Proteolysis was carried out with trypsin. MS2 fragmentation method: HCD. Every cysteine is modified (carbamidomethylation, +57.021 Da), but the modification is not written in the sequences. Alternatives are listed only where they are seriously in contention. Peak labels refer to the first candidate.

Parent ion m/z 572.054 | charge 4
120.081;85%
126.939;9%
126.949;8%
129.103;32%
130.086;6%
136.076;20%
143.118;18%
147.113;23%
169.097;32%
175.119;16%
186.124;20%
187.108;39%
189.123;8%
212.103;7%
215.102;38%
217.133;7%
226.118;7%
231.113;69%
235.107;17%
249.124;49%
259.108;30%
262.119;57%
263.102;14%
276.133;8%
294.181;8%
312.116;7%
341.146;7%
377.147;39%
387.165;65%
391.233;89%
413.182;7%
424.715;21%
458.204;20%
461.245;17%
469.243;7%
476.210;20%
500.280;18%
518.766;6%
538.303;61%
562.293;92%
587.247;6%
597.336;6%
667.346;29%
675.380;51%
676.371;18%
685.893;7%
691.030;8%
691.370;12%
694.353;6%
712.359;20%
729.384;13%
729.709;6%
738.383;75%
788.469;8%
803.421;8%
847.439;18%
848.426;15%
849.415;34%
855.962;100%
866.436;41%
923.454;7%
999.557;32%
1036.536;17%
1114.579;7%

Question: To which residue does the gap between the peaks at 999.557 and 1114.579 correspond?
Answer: The residue mass of aspartate (D) is 115.027, which matches the gap of 115.022.

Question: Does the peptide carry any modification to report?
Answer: No modifications to list.

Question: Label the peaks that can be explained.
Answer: 175.119 (y1 +R); 461.245 (y4 +NTA); 562.293 (y5 +T); 675.380 (y6 +I); 788.469 (y7 +I); 999.557 (y9 +PN); 500.280 (y9++); 1114.579 (y10 +D); 685.893 (y12++ +KK); 855.962 (y15++ +PQD); 691.030 (y18+++ +FNV); 729.384 (y19+++ +D); 215.102 (b2 +VD); 476.210 (b4 +FN); 847.439 (y15-NH3++); 458.204 (b4-H2O); 187.108 (a2); 341.146 (int PQD); 377.147 (int DFN); 469.243 (int PQDK); 597.336 (int PQDKK); 712.359 (int PQDKKD); 120.081 (Imm-F); 691.370 (y18+++ isotope)

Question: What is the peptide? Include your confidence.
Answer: VDFNVPQDKKDPNIITNTAR (0.99)

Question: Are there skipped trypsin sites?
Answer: It contains 2, located after K9 and K10.

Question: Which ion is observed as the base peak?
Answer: The ion observed at m/z 855.962 is y15++. It represents the last 15 residues (PQDKKDPNIITNTAR), charge 2+.